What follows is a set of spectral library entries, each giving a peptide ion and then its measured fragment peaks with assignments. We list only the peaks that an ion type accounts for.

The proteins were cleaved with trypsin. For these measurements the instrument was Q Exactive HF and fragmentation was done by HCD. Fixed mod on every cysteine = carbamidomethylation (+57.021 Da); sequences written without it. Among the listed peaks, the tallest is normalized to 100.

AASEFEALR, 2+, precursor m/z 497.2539
  851.428 57% y7
  764.394 19% y6
  746.382 12% y6-H2O
  635.349 69% y5
  488.284 27% y4
  359.241 24% y3
  288.201 9% y2
  271.178 9% y2-NH3
  230.115 10% b3
  212.103 20% b3-H2O
  175.119 66% y1
  158.093 11% y1-NH3
  143.082 100% b2
  120.081 94% Imm-F
How sure: firm, 99%

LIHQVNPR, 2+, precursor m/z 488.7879
  863.491 4% y7
  750.399 70% y6
  733.376 3% y6-NH3
  613.341 100% y5
  596.317 10% y5-NH3
  492.292 4% b4
  485.283 54% y4
  479.236 6% int(HQVN)
  386.215 13% y3
  375.704 9% y6 2+
  369.188 7% y3-NH3
  364.234 21% b3
  346.224 9% b3-H2O
  272.171 21% y2
  266.125 27% int(HQ)
  255.145 16% y2-NH3
  251.150 18% int(IH)
  227.174 4% b2
  223.155 7% int(IH-CO)
  199.180 53% a2
  175.119 31% y1
  158.092 8% y1-NH3
How sure: firm, 99%

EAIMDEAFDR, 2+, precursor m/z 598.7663
  1067.486 3% y9
  996.446 24% y8
  883.362 100% y7
  865.343 3% y7-H2O
  752.321 88% y6
  735.296 4% y6-NH3
  734.310 3% y6-H2O
  637.294 52% y5
  619.284 9% y5-H2O
  508.252 32% y4
  447.155 4% int(MDEA)
  437.215 13% y3
  420.188 6% y3-NH3
  376.116 5% int(MDE)
  360.157 4% int(IMD)
  316.115 7% int(DEA)
  314.171 12% b3
  296.161 16% b3-H2O
  290.146 7% y2
  273.119 6% y2-NH3
  247.075 8% int(MD)
  245.132 4% int(IM)
  245.075 5% int(DE)
  219.080 3% int(MD-CO)
  217.137 19% int(IM-CO)
  201.087 70% b2
  185.129 4% int(AI)
  183.076 26% b2-H2O
  175.119 52% y1
  173.092 50% a2
  158.092 6% y1-NH3
  157.133 9% int(AI-CO)
  120.081 32% Imm-F
How sure: firm, 99%

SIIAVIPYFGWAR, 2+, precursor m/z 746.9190
  1292.719 5% y11
  1179.633 22% y10
  1108.592 17% y9
  1009.528 35% y8
  896.441 100% y7
  879.417 6% y7-NH3
  799.389 4% y6
  636.327 5% y5
  619.301 4% y5-NH3
  489.260 4% y4
  484.315 11% b5
  466.301 11% b5-H2O
  456.317 5% a5
  415.210 3% y3-NH3
  397.280 3% int(IIAV)
  385.244 52% b4
  367.234 9% b4-H2O
  357.251 5% a4
  314.207 43% b3
  296.198 6% b3-H2O
  284.196 21% int(IAV)
  261.121 4% int(PY)
  233.129 5% int(PY-CO)
  213.159 4% int(VI)
  211.145 6% int(IP)
  201.123 63% b2
  185.165 6% int(VI-CO)
  185.128 25% int(IA)
  183.149 8% int(IP-CO)
  175.119 22% y1
  173.128 79% a2
  171.113 8% int(AV)
  159.092 5% Imm-W
  158.092 4% y1-NH3
  157.134 8% int(IA-CO)
  143.117 5% int(AV-CO)
  136.076 12% Imm-Y
  120.081 22% Imm-F
How sure: firm, 99%

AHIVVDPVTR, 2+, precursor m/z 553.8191
  898.536 38% y8
  785.453 37% y7
  686.384 12% y6
  635.355 2% b6
  472.288 81% y4
  455.263 5% y4-NH3
  421.257 5% b4
  322.188 31% b3
  304.177 2% b3-H2O
  259.139 3% y2-NH3
  251.150 5% int(HI)
  223.155 7% int(HI-CO)
  213.160 3% int(IV)
  209.103 100% b2
  185.165 8% int(IV-CO)
  181.108 20% a2
  175.119 17% y1
  158.092 2% y1-NH3
How sure: firm, 99%

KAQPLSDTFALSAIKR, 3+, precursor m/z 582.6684
  1208.667 5% y11
  1121.631 2% y10
  1059.548 10% b10
  1006.607 4% y9
  988.509 8% b9
  905.559 12% y8
  841.443 18% b8
  823.433 10% b8-H2O
  758.490 41% y7
  709.904 3% y13 2+
  687.452 45% y6
  670.431 2% y6-NH3
  574.368 67% y5
  557.344 3% y5-NH3
  556.360 2% y5-H2O
  538.338 5% b5
  514.250 2% int(PLSDT)
  487.336 18% y4
  425.255 2% b4
  421.227 2% b8 2+
  416.298 9% y3
  413.204 5% int(PLSD)
  379.748 2% y7 2+
  344.231 4% y6 2+
  328.198 14% b3
  311.170 4% b3-NH3
  310.187 6% b3-H2O
  303.214 5% y2
  298.177 2% int(PLS)
  287.688 6% y5 2+
  286.188 4% y2-NH3
  244.169 2% y4 2+
  219.113 3% int(FA)
  211.144 5% int(PL)
  201.124 3% int(LS)
  200.140 4% b2
  200.103 3% int(AQ)
  191.118 3% int(FA-CO)
  185.129 2% int(AL)
  183.149 9% int(PL-CO)
  183.115 2% b2-NH3
  182.129 2% b2-H2O
  175.119 22% y1
  173.129 3% int(LS-CO)
  157.134 6% int(AL-CO)
  120.081 100% Imm-F
How sure: firm, 99%